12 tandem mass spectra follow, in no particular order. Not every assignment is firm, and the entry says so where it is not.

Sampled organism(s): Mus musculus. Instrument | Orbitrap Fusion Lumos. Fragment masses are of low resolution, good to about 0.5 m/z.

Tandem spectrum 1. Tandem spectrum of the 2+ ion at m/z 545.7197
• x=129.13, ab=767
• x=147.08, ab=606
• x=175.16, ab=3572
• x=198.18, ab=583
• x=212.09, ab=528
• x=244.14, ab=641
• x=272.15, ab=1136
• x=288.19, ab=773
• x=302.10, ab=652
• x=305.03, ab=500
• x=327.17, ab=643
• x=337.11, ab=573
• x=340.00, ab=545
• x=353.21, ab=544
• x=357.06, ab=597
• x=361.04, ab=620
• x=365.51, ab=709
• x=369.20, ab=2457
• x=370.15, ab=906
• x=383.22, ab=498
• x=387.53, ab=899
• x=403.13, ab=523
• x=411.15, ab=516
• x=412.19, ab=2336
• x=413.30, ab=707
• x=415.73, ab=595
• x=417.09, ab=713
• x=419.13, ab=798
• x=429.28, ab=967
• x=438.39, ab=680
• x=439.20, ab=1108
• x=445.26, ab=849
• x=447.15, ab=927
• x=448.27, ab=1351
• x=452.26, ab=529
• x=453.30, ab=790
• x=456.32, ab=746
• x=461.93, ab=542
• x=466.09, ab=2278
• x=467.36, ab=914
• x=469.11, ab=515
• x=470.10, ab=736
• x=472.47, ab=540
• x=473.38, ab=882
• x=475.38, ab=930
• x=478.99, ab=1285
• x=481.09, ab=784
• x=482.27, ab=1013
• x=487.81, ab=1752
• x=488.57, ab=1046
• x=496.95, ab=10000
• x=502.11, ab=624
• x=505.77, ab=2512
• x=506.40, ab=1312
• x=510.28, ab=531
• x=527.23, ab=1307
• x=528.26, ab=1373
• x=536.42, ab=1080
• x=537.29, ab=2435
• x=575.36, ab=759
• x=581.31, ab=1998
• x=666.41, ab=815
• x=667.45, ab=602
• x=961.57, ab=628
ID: SGGDTHS(ph)PPR
How sure: secure
Alternatives: none
Calculated mass: 1089.4241 Da
Error: +0.7 ppm
Fragment matches: y(1) 175.16 | y(2) 272.15 | y(5)-H3PO4²⁺ 288.19 | y(5)²⁺ 337.11 | y(3) 369.20 | y(4)-H3PO4 438.39 | y(7)²⁺ 445.26 | y(9)-H3PO4²⁺ 453.30 | precursor-H3PO4²⁺ 496.95 | a(6) 527.23 | y(4) 536.42 | y(5)-H3PO4 575.36

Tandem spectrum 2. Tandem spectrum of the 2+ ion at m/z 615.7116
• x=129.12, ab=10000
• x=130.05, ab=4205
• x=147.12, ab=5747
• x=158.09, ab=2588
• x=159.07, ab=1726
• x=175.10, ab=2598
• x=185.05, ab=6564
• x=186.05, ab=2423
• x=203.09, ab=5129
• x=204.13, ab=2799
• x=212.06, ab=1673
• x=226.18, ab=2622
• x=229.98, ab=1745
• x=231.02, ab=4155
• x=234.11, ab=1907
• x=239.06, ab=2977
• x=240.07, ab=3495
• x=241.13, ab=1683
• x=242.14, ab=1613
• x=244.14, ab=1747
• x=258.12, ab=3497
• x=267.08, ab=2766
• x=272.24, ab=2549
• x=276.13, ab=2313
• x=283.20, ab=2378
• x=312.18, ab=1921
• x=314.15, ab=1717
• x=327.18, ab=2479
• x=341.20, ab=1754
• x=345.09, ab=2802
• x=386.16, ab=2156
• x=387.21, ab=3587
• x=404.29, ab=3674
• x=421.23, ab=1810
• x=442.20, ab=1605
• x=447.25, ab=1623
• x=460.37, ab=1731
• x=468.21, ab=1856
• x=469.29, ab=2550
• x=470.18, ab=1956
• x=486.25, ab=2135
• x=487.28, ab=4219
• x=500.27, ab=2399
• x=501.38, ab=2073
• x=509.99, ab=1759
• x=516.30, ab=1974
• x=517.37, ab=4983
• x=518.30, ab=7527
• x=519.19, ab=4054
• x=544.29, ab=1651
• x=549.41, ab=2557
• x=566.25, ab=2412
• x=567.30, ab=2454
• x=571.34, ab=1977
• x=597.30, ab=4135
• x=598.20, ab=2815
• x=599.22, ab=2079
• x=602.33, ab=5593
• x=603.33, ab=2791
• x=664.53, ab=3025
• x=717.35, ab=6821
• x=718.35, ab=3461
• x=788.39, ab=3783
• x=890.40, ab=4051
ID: DDNADT(ph)DQEK
How sure: secure
Alternatives: none
Calculated mass: 1229.4085 Da
Error: +0.1 ppm
Fragment matches: y(1)-H2O 129.12 | y(1) 147.12 | a(2) 203.09 | b(2) 231.02 | y(2) 276.13 | b(3) 345.09 | y(3)-H2O 386.16 | y(3) 404.29 | y(5)-H3PO4 602.33 | y(5)-H3PO4 isotope 603.33 | y(6)-H3PO4 717.35 | y(6)-H3PO4 isotope 718.35 | y(7)-H3PO4 788.39

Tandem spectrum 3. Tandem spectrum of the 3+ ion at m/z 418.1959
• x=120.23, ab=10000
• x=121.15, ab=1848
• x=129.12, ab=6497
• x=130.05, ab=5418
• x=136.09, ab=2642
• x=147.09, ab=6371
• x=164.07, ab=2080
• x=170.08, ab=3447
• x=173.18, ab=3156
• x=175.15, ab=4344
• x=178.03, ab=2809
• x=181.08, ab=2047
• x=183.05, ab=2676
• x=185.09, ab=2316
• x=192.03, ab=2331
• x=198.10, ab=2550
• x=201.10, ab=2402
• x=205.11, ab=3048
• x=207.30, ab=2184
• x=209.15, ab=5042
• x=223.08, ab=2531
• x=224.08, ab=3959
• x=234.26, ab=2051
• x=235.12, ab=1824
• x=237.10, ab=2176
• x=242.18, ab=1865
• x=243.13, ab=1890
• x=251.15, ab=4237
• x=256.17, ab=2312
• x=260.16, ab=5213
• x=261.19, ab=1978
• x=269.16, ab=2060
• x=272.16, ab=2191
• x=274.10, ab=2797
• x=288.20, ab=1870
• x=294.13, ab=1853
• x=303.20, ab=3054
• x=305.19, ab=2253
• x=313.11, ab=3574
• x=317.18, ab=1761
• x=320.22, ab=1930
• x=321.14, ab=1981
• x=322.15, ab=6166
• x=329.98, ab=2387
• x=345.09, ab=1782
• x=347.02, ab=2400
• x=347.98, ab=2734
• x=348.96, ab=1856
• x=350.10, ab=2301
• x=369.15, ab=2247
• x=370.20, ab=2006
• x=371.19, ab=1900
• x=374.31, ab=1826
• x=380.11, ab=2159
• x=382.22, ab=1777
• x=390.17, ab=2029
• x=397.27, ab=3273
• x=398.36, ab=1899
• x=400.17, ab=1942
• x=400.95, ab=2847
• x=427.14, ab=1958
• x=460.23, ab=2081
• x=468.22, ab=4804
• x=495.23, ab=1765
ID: FGS(ph)ADNIAHLK
How sure: secure
Alternatives: none
Calculated mass: 1251.5649 Da
Error: +0.8 ppm
Fragment matches: y(1)-H2O 129.12 | y(1) 147.09 | b(2) 205.11 | y(2)-H2O 242.18 | y(2)-NH3 243.13 | y(2) 260.16 | b(3)-H3PO4 274.10 | b(4)-H3PO4 345.09 | y(3) 397.27 | y(4) 468.22

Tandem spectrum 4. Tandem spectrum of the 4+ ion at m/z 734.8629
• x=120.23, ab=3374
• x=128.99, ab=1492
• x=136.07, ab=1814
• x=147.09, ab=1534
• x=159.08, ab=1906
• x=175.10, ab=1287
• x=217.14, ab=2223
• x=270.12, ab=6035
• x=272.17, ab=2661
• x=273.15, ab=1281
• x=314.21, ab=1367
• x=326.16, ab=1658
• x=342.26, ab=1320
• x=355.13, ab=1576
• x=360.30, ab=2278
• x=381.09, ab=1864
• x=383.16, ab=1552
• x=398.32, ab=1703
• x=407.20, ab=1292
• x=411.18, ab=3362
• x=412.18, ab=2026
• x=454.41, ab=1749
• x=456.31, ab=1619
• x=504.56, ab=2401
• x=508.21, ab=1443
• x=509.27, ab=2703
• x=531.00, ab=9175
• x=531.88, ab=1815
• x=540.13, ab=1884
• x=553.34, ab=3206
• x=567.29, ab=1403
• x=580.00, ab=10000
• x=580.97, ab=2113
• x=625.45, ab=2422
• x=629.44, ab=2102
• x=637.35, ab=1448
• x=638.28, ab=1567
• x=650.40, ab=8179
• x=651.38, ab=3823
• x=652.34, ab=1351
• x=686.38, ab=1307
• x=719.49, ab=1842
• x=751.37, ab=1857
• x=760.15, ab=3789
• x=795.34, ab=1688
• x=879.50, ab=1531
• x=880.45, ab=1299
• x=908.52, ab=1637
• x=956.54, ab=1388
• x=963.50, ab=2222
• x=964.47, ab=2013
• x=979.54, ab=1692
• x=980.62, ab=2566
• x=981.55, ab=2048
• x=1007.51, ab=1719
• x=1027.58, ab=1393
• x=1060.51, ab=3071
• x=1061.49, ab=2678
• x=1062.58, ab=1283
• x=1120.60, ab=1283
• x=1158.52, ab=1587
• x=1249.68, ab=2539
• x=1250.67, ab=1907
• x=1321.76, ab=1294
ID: GIKDDEHIVLEPGDLFPPFS(ph)PPPSPR
How sure: secure
Alternatives: none
Calculated mass: 2935.4157 Da
Error: +2.3 ppm
Fragment matches: F immonium 120.23 | y(1) 175.10 | y(2) 272.17 | y(7)-H3PO4²⁺ 360.30 | b(7)²⁺ 398.32 | y(4) 456.31 | b(9)²⁺ 504.56 | y(10)-H3PO4²⁺ 531.00 | y(5) 553.34 | y(10)²⁺ 580.00 | b(11)²⁺ 625.45 | y(6) 650.40 | y(6) isotope 651.38 | y(7)-H3PO4 719.49 | b(14)²⁺ 760.15 | b(7) 795.34 | b(8) 908.52 | y(9)-H3PO4 963.50 | y(8) 964.47 | a(9) 979.54 | b(9) 1007.51 | b(19)²⁺ or y(10)-H3PO4 1060.51 | y(9) 1061.49 | y(9) isotope 1062.58 | b(10) 1120.60 | y(10) 1158.52 | b(11) 1249.68 | b(11) isotope 1250.67

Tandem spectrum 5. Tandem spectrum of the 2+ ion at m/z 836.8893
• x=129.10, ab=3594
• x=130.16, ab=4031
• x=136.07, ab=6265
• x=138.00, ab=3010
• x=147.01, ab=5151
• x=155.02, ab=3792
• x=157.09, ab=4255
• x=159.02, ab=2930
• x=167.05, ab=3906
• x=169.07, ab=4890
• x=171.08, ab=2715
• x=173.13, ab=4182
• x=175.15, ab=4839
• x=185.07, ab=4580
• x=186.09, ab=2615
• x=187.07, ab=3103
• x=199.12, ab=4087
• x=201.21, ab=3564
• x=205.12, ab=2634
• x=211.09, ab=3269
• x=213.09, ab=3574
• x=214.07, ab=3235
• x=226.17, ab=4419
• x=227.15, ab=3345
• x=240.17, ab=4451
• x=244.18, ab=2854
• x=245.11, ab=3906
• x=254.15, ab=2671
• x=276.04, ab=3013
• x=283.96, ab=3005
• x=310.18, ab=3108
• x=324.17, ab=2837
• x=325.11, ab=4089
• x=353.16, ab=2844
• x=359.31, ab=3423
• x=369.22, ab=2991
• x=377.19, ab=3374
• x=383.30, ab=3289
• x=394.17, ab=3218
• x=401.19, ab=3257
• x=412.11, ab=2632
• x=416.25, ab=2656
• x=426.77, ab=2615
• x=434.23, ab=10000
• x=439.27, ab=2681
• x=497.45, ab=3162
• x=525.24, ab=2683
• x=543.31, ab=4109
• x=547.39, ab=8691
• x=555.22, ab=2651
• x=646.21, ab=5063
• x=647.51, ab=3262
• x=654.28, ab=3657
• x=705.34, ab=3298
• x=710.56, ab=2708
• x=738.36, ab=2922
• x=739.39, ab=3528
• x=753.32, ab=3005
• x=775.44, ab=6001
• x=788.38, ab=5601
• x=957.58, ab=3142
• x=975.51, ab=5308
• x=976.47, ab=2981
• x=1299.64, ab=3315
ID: GS(ph)ISSGESIEVLGTEK
How sure: uncertain
Alternatives: GSIS(ph)SGESIEVLGTEK (outside chance); GSISS(ph)GESIEVLGTEK (outside chance)
Localization is not certain.
Fragment matches (best match): y(1)-H2O 129.10 | y(1) 147.01 | b(3)-H3PO4 240.17 | y(2) 276.04 | a(3) 310.18 | y(3) 377.19 | y(4)-H2O 416.25 | y(4) 434.23 | y(5) 547.39 | y(6) 646.21 | y(7) 775.44 | precursor-H3PO4²⁺ 788.38 | y(9) 975.51 | y(9) isotope 976.47 | b(14)-H3PO4 1299.64

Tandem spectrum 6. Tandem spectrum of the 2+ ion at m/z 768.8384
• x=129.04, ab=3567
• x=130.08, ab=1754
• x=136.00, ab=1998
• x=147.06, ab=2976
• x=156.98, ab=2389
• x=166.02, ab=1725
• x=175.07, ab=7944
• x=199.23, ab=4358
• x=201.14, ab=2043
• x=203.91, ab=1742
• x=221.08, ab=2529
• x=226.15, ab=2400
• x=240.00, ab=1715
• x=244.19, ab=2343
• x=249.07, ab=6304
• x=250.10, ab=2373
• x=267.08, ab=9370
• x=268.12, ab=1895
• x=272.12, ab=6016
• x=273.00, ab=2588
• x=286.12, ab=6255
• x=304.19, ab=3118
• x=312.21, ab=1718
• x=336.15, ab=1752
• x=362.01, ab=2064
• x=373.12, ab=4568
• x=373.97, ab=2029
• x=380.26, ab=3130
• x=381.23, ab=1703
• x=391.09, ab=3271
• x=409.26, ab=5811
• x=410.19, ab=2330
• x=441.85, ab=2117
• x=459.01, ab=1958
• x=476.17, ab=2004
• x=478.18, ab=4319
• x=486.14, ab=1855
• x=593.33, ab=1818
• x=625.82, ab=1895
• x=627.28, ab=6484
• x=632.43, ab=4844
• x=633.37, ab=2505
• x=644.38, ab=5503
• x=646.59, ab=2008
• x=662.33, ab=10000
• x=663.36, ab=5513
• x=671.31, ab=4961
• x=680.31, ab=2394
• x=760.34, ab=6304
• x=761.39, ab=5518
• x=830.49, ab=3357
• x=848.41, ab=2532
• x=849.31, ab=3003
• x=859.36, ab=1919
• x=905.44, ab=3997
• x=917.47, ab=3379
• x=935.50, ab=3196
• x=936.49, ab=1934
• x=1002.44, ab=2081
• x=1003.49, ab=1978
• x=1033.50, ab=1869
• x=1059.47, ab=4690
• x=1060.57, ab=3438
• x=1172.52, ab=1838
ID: SSESLSSVPSS(ph)PHR
How sure: probable
Alternatives: SSESLSSVPS(ph)SPHR (outside chance)
Localization is not certain.
Calculated mass: 1535.6617 Da
Error: +0.3 ppm
Fragment matches (best match): a(2) 147.06 | b(2)-H2O 156.98 | b(2) or y(1) 175.07 | b(3)-H2O 286.12 | b(3) 304.19 | y(2) 312.21 | b(4)-H2O 373.12 | b(4) 391.09 | y(3) 409.26 | a(5) 476.17 | y(4)-H3PO4 478.18 | b(5)-H2O 486.14 | y(6)-H3PO4 662.33 | y(8)-H3PO4 848.41 | y(7) 859.36 | y(9)-H3PO4 935.50 | y(9)-H3PO4 isotope 936.49 | y(9) 1033.50

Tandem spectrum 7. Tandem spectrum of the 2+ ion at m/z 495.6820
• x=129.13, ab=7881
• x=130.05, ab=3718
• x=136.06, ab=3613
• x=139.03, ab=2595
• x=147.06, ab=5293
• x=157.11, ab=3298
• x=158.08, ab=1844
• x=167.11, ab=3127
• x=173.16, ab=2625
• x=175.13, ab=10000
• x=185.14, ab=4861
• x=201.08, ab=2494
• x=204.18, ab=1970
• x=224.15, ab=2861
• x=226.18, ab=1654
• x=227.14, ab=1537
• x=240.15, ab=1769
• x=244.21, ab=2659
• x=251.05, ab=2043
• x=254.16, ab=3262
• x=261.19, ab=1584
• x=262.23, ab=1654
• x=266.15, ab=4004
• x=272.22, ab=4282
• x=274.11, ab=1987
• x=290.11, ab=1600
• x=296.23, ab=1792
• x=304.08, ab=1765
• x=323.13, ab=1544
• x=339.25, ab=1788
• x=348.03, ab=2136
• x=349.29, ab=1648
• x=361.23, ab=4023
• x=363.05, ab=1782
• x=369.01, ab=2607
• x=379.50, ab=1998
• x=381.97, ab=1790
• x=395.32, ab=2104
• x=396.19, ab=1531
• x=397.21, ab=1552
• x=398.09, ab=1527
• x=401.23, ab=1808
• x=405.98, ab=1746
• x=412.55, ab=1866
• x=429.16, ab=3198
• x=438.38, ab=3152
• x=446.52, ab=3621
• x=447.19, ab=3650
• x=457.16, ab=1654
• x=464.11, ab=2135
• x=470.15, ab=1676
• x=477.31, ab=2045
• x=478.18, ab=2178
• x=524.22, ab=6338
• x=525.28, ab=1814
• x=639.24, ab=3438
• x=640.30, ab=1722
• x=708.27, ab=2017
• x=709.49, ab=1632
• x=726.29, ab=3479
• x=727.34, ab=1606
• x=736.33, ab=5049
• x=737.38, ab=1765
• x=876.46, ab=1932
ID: S(ph)PSDYADR
How sure: probable
Alternatives: SPS(ph)DYADR (outside chance)
Localization is not certain.
Calculated mass: 989.3492 Da
Error: +0.3 ppm
Fragment matches (best match): Y immonium 136.06 | y(1)-H2O 157.11 | b(2)-H3PO4 167.11 | y(1) 175.13 | b(3)-H3PO4 254.16 | y(2) 290.11 | y(3) 361.23 | precursor-H3PO4²⁺ 447.19 | y(4) 524.22 | y(4) isotope 525.28 | y(5) 639.24 | y(5) isotope 640.30 | y(6)-H2O 708.27 | y(6) 726.29 | y(6) isotope 727.34

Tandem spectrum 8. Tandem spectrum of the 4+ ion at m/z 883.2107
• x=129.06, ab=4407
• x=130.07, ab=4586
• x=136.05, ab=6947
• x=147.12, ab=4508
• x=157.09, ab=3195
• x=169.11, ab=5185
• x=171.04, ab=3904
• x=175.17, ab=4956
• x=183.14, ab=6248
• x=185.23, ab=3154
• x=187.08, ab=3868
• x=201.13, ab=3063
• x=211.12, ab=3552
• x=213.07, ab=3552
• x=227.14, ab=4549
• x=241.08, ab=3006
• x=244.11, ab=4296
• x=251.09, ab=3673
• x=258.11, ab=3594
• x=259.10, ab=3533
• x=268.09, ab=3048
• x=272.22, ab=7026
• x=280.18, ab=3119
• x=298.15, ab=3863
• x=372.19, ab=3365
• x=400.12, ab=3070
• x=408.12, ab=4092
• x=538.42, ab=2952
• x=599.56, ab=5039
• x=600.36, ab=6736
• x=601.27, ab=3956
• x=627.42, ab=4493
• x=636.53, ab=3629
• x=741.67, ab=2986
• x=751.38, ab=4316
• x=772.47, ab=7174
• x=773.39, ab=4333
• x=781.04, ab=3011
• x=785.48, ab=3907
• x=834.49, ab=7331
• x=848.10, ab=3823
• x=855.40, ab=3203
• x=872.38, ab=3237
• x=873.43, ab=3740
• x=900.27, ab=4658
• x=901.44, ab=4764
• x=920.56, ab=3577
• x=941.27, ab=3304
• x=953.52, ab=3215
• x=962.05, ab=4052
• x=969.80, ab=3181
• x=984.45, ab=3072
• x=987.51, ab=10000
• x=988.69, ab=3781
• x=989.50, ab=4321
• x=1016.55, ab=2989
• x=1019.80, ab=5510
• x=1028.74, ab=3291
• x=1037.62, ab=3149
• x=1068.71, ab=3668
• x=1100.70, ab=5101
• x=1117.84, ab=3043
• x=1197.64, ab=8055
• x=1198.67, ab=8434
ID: unknown

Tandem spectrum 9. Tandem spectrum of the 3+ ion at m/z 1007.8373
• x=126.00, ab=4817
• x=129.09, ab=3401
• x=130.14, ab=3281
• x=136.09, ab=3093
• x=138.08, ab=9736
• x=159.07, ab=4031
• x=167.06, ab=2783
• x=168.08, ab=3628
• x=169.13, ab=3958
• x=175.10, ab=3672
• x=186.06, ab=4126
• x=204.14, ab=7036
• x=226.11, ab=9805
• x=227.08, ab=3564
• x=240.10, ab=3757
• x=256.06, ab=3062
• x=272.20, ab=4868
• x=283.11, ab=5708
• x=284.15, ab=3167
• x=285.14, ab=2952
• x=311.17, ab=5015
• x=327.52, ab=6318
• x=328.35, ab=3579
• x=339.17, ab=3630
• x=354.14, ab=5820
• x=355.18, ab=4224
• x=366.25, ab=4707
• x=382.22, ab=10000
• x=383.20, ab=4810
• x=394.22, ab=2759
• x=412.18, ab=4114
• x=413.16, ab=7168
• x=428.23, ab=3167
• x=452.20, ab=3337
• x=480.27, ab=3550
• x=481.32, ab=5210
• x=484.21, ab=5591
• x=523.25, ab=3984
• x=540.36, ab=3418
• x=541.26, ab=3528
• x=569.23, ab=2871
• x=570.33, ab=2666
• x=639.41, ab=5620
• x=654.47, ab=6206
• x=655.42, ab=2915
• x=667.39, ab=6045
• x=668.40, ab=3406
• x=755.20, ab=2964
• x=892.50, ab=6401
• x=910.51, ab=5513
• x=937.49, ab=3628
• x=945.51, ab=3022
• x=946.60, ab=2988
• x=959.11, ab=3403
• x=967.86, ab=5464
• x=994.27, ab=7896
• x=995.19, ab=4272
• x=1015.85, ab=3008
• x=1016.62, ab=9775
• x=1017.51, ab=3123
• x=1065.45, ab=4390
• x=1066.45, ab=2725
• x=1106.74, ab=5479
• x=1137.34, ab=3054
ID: not identified

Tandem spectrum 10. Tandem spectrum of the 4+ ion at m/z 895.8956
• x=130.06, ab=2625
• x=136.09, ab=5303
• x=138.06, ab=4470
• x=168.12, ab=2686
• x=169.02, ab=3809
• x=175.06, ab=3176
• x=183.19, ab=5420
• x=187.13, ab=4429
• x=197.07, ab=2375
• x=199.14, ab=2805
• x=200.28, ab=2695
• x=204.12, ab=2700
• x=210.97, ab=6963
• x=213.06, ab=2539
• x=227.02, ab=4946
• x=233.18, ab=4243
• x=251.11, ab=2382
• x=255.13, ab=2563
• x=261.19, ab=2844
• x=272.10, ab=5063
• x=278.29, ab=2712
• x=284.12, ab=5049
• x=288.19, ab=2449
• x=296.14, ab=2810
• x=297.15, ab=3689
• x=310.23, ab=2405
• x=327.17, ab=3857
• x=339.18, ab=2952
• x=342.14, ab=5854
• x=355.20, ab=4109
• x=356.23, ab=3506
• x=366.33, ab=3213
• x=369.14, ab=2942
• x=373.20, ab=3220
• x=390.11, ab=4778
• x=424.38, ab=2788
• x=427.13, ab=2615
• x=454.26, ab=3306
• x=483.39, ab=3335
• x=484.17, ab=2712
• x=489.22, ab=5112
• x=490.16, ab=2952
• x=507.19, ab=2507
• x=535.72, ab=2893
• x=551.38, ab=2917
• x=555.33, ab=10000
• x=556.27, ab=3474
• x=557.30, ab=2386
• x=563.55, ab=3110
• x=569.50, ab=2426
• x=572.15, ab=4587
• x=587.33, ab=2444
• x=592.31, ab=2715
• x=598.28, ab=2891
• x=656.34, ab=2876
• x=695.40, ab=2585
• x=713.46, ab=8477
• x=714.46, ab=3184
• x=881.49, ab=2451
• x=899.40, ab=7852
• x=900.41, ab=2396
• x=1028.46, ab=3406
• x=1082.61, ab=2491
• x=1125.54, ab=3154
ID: unassigned

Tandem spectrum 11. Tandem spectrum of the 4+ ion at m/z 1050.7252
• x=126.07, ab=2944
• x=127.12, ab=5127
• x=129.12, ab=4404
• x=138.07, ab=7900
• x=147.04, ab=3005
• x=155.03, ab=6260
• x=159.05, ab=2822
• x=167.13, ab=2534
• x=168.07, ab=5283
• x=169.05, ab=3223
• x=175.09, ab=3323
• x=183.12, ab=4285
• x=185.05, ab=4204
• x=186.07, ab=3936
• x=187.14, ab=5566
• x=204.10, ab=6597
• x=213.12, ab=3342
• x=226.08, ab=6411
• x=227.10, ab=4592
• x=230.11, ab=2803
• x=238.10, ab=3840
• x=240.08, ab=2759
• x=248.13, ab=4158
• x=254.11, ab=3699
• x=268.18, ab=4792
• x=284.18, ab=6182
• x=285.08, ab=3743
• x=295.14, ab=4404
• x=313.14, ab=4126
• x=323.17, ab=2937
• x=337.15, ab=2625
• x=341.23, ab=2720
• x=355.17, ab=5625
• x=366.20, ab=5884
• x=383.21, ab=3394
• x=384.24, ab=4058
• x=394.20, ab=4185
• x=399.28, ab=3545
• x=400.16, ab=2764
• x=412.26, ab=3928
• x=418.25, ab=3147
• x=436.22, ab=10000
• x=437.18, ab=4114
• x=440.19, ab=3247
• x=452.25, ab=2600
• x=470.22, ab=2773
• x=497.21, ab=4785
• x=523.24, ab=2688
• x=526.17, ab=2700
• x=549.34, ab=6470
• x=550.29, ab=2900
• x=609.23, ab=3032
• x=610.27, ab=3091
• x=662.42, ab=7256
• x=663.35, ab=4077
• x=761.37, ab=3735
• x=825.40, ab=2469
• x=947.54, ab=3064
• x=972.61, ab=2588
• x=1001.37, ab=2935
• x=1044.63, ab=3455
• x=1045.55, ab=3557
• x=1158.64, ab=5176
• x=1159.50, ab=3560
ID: no confident match

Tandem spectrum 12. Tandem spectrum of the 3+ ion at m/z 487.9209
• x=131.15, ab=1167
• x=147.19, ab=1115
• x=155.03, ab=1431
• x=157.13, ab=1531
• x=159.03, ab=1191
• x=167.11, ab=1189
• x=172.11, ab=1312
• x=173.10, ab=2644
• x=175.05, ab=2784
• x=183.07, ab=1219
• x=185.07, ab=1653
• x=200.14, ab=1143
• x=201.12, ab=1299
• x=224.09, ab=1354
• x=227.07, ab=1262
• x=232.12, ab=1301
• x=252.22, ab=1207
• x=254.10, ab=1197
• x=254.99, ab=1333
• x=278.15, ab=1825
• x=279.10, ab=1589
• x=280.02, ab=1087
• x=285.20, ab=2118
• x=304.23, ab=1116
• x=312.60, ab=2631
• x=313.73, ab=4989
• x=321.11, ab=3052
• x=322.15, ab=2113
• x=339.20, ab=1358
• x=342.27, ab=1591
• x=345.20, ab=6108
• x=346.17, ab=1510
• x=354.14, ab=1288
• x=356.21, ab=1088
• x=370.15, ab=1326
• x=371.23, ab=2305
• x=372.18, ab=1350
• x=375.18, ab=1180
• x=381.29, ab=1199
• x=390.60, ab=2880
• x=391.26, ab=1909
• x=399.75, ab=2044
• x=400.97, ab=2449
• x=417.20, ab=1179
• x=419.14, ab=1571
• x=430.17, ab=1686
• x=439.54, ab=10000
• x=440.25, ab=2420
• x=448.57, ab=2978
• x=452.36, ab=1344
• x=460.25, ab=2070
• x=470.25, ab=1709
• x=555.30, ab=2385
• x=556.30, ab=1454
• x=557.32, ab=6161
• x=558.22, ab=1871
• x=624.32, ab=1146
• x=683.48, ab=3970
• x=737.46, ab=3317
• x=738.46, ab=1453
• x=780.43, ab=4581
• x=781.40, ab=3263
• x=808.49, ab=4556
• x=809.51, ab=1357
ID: ASIGNIALS(ph)PSPVR
How sure: probable
Alternatives: none
Calculated mass: 1460.7388 Da
Error: +1.4 ppm
Fragment matches: a(2) 131.15 | y(1)-H2O 157.13 | b(2) 159.03 | y(1) 175.05 | b(3)-H2O 254.10 | y(3) 371.23 | y(4)-H2O 440.25 | y(5) 555.30 | y(6)-H3PO4 624.32